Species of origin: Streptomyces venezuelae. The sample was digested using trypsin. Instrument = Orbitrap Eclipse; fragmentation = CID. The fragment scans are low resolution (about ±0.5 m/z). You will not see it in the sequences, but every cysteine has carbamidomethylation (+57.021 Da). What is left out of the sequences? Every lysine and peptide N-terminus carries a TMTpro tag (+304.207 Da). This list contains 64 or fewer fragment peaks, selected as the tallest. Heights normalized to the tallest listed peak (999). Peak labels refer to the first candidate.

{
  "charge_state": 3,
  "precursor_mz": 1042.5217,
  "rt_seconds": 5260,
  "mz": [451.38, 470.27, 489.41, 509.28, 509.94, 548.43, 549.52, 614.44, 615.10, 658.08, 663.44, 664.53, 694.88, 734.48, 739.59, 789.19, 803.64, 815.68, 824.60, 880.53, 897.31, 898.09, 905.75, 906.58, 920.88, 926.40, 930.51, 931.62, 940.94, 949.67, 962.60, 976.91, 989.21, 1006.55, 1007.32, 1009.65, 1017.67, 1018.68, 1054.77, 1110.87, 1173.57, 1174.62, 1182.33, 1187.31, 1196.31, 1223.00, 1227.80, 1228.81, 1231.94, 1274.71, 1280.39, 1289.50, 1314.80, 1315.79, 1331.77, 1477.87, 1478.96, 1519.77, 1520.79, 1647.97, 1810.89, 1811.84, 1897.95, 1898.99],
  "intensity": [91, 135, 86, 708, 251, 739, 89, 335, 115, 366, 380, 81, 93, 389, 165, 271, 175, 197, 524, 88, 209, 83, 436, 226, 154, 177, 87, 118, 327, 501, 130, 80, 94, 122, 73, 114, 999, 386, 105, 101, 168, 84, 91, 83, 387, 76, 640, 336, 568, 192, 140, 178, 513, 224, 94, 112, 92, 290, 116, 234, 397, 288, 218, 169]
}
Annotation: y1 +K 451.38, y2 +P 548.43, y3 +D 663.44, y4 +A 734.48, y6 +PW 1017.67, y6++ 509.28, y8 +PL 1227.80, y8++ 614.44, y9 +S 1314.80, y9++ 658.08, y10 +Y 1477.87, y10++ 739.59, y12++ +GA 803.64, y15++ +GGM 926.40, y16++ +T 976.91, y19++ +GPN 1110.87, b2 +AL 489.41, b7 962.60, b9 +PN 1173.57, b10 +T 1274.71, b11 +G 1331.77, b12++ +G 694.88, b13 +M 1519.77, b14++ +G 789.19, b15 +A 1647.97, b15++ 824.60, b16 +Y 1810.89, b16++ 905.75, b17 +S 1897.95, b17++ 949.67, b19++ +PL 1054.77, b21++ +PW 1196.31, b22++ +A 1231.94, b23++ +D 1289.50, b15-H2O++ 815.68, b18-H2O++ 989.21, b21-H2O++ 1187.31, b23-H2O++ 1280.39, y2 isotope 549.52, y3 isotope 664.53, y6 isotope 1018.68, b9 isotope 1174.62, y8 isotope 1228.81, y9 isotope 1315.79, y10 isotope 1478.96, b13 isotope 1520.79, b16 isotope 1811.84, b17 isotope 1898.99
Proposed peptide: ALDGDEGPNTGGMGAYSPLPWADPK as its M+1 isotope
Est. probability: 0.95
Next best: -
Chemical formula: C126[13C]14H212N30[15N]4O44S
Calculated mass: 3123.5468 Da
Intensity explained: 85%
Bond coverage: 17 of 24
From protein: Phosphoribosylamine--glycine ligase (purD, A0A5P2CMX3)
Protein positions: 206-230
Order not shown by the fragments: A1-L2, D3-E6, P8-N9, P18-L19, P20-W21